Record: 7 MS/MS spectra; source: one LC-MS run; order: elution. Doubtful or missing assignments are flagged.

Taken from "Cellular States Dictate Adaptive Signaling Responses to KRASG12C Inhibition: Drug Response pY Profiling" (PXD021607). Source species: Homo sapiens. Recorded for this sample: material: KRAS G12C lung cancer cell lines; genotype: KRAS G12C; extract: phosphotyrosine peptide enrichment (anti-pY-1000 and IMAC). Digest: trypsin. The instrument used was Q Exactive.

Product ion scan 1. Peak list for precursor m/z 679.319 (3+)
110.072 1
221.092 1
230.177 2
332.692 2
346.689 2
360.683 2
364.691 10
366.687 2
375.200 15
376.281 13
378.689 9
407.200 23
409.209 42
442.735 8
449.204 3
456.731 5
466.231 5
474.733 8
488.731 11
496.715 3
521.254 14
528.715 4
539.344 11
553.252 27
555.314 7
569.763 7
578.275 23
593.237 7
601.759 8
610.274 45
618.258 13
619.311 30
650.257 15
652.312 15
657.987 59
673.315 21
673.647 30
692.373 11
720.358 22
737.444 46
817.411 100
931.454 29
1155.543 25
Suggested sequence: (+229.16)-M(+15.99)QNHGYENPTY(+79.97)K(+229.16) (confidence 0.98)
PTMs: a TMT 6/10/11-plex tag on the N-terminus, oxidation on M1, phosphorylation on Y11 and a TMT 6/10/11-plex tag on K12; Calculated monoisotopic mass: 2034.9276 Da; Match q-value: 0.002; Taxon: Homo sapiens; Observed mass: 2034.935 Da
Fragment ions: 110.072 [Imm-H] | 221.092 [internal-GY] | 360.683 [y(3) 2+] | 376.281 [y(1)] | 378.689 [b(4) 2+] | 407.200 [b(5) 2+] | 409.209 [y(4) 2+] | 466.231 [y(5) 2+] | 488.731 [b(6) 2+] | 553.252 [b(7) 2+] | 555.314 [b(3)-CH4SO] | 601.759 [b(8)-NH3 2+] | 610.274 [b(8) 2+] | 619.311 [b(3)] | 657.987 [prec-CH4SO 3+] | 673.315 [prec-H2O 3+] | 673.647 [prec-NH3 3+] | 692.373 [b(4)-CH4SO] | 720.358 [y(3)] | 817.411 [y(4)] | 931.454 [y(5)] | 1155.543 [b(8)-CH4SO]

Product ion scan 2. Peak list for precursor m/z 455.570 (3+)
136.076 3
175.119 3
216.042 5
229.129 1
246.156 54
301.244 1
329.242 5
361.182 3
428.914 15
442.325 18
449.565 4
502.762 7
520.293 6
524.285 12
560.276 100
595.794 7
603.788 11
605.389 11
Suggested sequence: (+229.16)-VLYY(+79.97)RDAR (confidence 0.80); or (+229.16)-VLY(+79.97)YRDAR (confidence 0.20)
The site of the modification is ambiguous.
Taxon: Homo sapiens; Observed mass: 1363.688 Da
Fragment ions under the best match: 136.076 [Imm-Y] | 175.119 [y(1)] | 216.042 [Imm-Y(ph)] | 229.129 [y(2)-NH3] | 246.156 [y(2)] | 301.244 [a(1)] | 329.242 [b(1)] | 361.182 [y(3)] | 442.325 [b(2)] | 449.565 [prec-H2O 3+] | 502.762 [b(5) 2+] | 560.276 [b(6) 2+] | 595.794 [b(7) 2+] | 605.389 [b(3)]

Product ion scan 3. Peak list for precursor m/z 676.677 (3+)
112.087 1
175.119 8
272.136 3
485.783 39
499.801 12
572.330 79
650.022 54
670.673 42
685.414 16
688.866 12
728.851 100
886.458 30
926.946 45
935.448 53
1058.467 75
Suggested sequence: (+229.16)-NLDIERPTY(+79.97)TNLNR (confidence 0.90)
PTMs: a TMT 6/10/11-plex tag on the N-terminus and phosphorylation on Y9; Calculated monoisotopic mass: 2027.0040 Da; Observed mass: 2027.009 Da
Fragment ions: 112.087 [Imm-R-NH3] | 175.119 [y(1)] | 272.136 [y(2)-NH3] | 485.783 [b(6) 2+] | 572.330 [b(3)] | 670.673 [prec-H2O 3+] | 685.414 [b(4)] | 728.851 [y(11) 2+] | 1058.467 [y(8)]

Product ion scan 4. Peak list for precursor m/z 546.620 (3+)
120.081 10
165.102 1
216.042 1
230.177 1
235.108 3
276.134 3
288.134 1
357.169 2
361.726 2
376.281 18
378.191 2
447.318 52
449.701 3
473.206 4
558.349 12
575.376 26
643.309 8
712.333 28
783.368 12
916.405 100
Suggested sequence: (+229.16)-Y(+79.97)IGSADFQAK(+229.16) (confidence 0.99)
PTMs: a TMT 6/10/11-plex tag on the N-terminus, phosphorylation on Y1 and a TMT 6/10/11-plex tag on K10; Calculated monoisotopic mass: 1636.8268 Da; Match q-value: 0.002; Taxon: Homo sapiens; Observed mass: 1636.838 Da
Fragment ions: 120.081 [Imm-F] | 216.042 [Imm-Y(ph)] | 276.134 [internal-FQ] | 361.726 [y(4) 2+] | 376.281 [y(1)] | 447.318 [y(2)] | 473.206 [b(1)] | 558.349 [y(3)-NH3] | 575.376 [y(3)] | 643.309 [b(3)] | 712.333 [b(4)-H2O] | 783.368 [b(5)-H2O] | 916.405 [b(6)]

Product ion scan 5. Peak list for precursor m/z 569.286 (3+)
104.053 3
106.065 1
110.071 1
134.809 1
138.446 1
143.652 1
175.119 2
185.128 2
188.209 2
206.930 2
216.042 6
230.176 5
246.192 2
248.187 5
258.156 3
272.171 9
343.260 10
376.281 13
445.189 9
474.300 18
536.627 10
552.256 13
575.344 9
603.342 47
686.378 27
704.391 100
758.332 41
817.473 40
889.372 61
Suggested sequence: (+229.16)-LMETLMY(+79.97)SRPR (confidence 0.99)
PTMs: a TMT 6/10/11-plex tag on the N-terminus and phosphorylation on Y7; Calculated monoisotopic mass: 1704.8295 Da; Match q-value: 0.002; Taxon: Homo sapiens; Observed mass: 1704.836 Da
Fragment ions: 104.053 [Imm-M] | 175.119 [y(1)] | 216.042 [Imm-Y(ph)] | 258.156 [y(4) 2+] | 272.171 [y(2)] | 343.260 [b(1)] | 445.189 [y(6) 2+] | 474.300 [b(2)] | 536.627 [prec-H3PO4 3+] | 552.256 [y(8) 2+] | 575.344 [a(3)] | 603.342 [b(3)] | 686.378 [b(4)-H2O] | 704.391 [b(4)] | 758.332 [y(5)] | 817.473 [b(5)] | 889.372 [y(6)]

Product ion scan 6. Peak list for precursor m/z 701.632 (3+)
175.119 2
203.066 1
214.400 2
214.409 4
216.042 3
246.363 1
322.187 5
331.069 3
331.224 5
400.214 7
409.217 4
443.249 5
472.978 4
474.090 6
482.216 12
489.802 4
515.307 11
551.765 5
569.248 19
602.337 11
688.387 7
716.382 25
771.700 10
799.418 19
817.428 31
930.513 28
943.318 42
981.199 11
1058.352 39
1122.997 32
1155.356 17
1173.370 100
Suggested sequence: (+229.16)-TPSSNTLDDY(+79.97)MSC(+57.02)FR (confidence 0.99)
PTMs: a TMT 6/10/11-plex tag on the N-terminus, phosphorylation on Y10 and carbamidomethylation on C13; Calculated monoisotopic mass: 2101.8689 Da; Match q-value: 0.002; Taxon: Homo sapiens; Observed mass: 2101.874 Da
Fragment ions: 175.119 [y(1)] | 216.042 [Imm-Y(ph)] | 322.187 [y(2)] | 331.224 [b(1)] | 474.090 [internal-DDY(+79.97)] | 482.216 [y(3)] | 515.307 [b(3)] | 569.248 [y(4)] | 602.337 [b(4)] | 688.387 [a(5)] | 716.382 [b(5)] | 799.418 [b(6)-H2O] | 817.428 [b(6)] | 930.513 [b(7)] | 943.318 [y(6)] | 1058.352 [y(7)] | 1155.356 [y(8)-H2O] | 1173.370 [y(8)]

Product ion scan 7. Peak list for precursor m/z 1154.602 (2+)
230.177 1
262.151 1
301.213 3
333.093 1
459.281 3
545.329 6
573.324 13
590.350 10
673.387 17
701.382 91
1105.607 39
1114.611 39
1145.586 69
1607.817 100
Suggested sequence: (+229.16)-ATGNQPPPLVGTY(+79.97)NTLLSR (confidence 0.65); or (+229.16)-ATGNQPPPLVGTYNT(+79.97)LLSR (confidence 0.10); or (+229.16)-ATGNQPPPLVGT(+79.97)YNTLLSR (confidence 0.10)
The site of the modification is ambiguous.
Taxon: Homo sapiens; Observed mass: 2307.189 Da
Fragment ions under the best match: 262.151 [y(2)] | 301.213 [b(1)] | 459.281 [b(3)] | 545.329 [a(4)] | 573.324 [b(4)] | 673.387 [a(5)] | 701.382 [b(5)] | 1105.607 [b(9)] | 1145.586 [prec-H2O 2+] | 1607.817 [y(14)]